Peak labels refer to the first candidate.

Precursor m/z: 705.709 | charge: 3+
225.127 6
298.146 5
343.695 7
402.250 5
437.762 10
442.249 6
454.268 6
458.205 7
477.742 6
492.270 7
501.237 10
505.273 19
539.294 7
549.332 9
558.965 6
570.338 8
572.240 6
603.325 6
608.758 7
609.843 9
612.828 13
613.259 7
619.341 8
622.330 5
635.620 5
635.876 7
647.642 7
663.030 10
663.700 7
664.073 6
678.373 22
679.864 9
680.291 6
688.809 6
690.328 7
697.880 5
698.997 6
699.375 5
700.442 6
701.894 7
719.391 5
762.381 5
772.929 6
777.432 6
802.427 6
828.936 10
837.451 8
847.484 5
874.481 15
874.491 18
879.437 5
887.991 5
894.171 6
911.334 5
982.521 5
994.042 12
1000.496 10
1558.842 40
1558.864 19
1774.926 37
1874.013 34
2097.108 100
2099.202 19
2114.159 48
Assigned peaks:
  402.250 y3
  678.373 y5
  777.432 y6
  874.481 y7
  1558.842 y13
  1774.926 y15
  994.042 y17++
  663.030 y17+++
  719.391 b13++
  225.127 b2-NH3
  539.294 b5-H2O
Ranking:
#1 QLVTDPEKSKDPVEFVQR (strong, 90%)
Mods: none
Intensity explained: 23%
Cleavages seen: 7 of 17
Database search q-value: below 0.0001
Precursor neutral mass: 2114.105 Da

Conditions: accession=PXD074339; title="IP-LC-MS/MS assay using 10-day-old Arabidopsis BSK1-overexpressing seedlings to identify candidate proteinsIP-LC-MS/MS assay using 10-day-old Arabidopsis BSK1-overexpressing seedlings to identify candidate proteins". The sample material stems from Arabidopsis thaliana. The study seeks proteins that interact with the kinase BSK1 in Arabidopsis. Experimental condition: material: seedlings; time: 10 days; extract: anti-GFP immunoprecipitation. Digested with trypsin. MS instrument: timsTOF Pro | fragmentation: CID.